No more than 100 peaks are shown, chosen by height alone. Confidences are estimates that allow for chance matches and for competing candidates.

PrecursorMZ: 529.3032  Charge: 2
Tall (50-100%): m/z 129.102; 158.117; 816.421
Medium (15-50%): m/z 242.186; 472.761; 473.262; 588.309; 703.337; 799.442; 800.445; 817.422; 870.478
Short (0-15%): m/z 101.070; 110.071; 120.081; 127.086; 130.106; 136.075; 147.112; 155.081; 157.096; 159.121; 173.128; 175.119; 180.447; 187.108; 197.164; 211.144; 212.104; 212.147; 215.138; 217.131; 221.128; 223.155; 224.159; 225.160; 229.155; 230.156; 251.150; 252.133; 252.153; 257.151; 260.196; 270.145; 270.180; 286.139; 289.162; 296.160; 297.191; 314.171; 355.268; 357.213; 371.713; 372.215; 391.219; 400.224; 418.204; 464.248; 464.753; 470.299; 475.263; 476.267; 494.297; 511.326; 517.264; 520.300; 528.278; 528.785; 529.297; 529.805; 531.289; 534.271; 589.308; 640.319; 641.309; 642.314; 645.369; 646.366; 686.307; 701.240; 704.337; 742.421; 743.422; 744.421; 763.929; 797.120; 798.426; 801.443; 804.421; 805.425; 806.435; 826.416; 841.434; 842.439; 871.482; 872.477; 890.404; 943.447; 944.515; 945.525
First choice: IKLN(deam)GLENR [99%]
Modified residues: deamidation on N4 | Calculated monoisotopic mass: 1056.5928 Da | Precursor mass error: -0.9 ppm | Matched intensity: 38% | Order not shown by the fragments: none
Explained peaks:
m/z 816.421: y7
m/z 472.761: y8++
m/z 703.337: y6
m/z 817.422: y7 isotope
m/z 588.309: y5
m/z 473.262: y8++ isotope
m/z 242.186: b2
m/z 704.337: y6 isotope
m/z 944.515: y8
m/z 464.248: y8-NH3++
m/z 289.162: y2
m/z 175.119: y1
m/z 589.308: y5 isotope
m/z 355.268: b3
m/z 357.213: internal KLN(deam)
m/z 464.753: y8-NH3++ isotope
m/z 418.204: y3
m/z 945.525: y8 isotope
m/z 520.300: precursor-H2O++
m/z 470.299: b4
m/z 286.139: internal LN(deam)G
m/z 531.289: y4
m/z 686.307: y6-NH3

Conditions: Sample origin: Homo sapiens. The peptides result from digestion with trypsin. Fragmentation used: HCD.